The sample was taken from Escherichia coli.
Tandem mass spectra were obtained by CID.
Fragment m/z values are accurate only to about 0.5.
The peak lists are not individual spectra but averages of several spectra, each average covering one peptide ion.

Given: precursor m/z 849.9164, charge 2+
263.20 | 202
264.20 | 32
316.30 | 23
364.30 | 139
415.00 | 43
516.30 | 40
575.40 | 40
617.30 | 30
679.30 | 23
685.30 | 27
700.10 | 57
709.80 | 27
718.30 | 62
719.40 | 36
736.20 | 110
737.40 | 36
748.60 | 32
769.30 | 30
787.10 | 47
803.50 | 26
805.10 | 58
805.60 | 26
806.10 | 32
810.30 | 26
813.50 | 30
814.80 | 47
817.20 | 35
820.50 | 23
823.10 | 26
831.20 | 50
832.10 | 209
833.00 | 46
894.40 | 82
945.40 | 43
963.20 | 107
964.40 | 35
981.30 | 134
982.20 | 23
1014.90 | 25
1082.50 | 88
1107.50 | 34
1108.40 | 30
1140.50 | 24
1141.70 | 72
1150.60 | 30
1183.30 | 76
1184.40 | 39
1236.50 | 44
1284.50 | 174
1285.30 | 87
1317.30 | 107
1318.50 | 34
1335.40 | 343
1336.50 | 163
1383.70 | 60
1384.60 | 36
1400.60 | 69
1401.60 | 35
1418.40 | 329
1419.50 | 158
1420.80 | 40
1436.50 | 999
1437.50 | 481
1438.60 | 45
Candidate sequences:
* MIAVTTTSGTGSEVTPF [99%]
Elemental formula: C73H119N17O27S | Backbone bonds with an ion: 12 of 16 | Source protein: Bifunctional aldehyde-alcohol dehydrogenase AdhE (adhE, P0A9Q7) | Protein positions: 592-608 | Species: Escherichia coli | Residues whose order the peaks leave open: M1-A3, G9-T10, P16-F17
Identified fragments: 263.20 (y2), 364.30 (y3), 415.00 (b4), 516.30 (b5), 617.30 (b6), 679.30 (y6), 736.20 (y7), 805.10 (b8), 894.40 (y9), 945.40 (b10-H2O), 963.20 (b10 or y10-H2O), 981.30 (y10), 982.20 (y10 13C), 1082.50 (y11), 1107.50 (b12), 1108.40 (b12 13C), 1183.30 (y12), 1184.40 (y12 13C), 1236.50 (b13), 1284.50 (y13), 1285.30 (y13 13C), 1335.40 (b14), 1336.50 (b14 13C), 1383.70 (y14), 1384.60 (y14 13C), 1418.40 (b15-H2O), 1419.50 (b15-H2O 13C), 1436.50 (b15), 1437.50 (b15 13C)